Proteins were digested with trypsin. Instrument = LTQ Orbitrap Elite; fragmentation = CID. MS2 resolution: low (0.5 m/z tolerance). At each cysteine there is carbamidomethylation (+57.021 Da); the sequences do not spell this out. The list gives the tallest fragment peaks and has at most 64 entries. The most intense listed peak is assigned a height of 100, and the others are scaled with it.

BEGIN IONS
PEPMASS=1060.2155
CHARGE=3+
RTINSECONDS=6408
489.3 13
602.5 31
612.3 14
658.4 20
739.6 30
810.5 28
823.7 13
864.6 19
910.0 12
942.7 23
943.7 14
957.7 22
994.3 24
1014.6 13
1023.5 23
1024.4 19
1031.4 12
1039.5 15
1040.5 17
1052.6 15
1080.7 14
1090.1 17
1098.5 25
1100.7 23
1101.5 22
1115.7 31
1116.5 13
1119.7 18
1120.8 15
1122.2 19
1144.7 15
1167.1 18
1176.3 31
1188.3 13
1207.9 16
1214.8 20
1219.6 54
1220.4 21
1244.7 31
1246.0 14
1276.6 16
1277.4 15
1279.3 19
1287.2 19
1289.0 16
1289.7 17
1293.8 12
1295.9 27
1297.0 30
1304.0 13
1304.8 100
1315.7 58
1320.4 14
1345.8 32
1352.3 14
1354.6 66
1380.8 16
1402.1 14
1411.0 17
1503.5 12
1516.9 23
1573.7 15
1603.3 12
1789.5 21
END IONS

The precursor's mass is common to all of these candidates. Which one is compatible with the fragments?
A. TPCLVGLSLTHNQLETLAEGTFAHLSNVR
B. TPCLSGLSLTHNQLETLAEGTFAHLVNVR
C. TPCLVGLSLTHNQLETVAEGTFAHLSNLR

C fits best. The number of matched b and y ions is 13 for A, 4 for B and 21 for C.

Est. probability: 99%
Fragment ions: y4 489.3, y5 602.5, y12 2+ 658.4, y6 739.6, y7 810.5, y8 957.7, y10 1115.7, y20 2+ 1119.7, y21 2+ 1176.3, y22 2+ 1219.6, y11 1244.7, y23 2+ or b12-NH3 1276.6, b12 1293.8, y24-H2O 2+ 1295.9, y24 2+ 1304.8, y12 1315.7, b25 2+ 1345.8, y25 2+ 1354.6, y26 2+ 1411.0, b14-H2O 1516.9